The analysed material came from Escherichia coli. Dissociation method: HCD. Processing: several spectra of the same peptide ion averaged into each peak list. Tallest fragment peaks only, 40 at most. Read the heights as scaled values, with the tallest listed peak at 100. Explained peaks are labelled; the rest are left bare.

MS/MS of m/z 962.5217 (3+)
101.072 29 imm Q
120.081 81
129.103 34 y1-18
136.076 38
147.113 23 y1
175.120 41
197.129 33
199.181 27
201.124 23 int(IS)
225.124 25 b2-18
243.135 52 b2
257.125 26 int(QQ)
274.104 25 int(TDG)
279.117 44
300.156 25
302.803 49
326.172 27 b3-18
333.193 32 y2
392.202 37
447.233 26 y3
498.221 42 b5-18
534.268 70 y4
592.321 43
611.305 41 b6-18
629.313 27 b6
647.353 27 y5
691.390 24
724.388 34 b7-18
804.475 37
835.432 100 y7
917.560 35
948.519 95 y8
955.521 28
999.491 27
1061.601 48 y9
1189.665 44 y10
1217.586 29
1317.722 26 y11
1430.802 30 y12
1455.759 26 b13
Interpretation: ELTDGLIEDDKLILQQLISTISNWK - firm
Modifications: none
Cleavages seen: 13 of 24
Residues the ladder does not order: E1-L2, T3-L6, I7-I13, S19-T20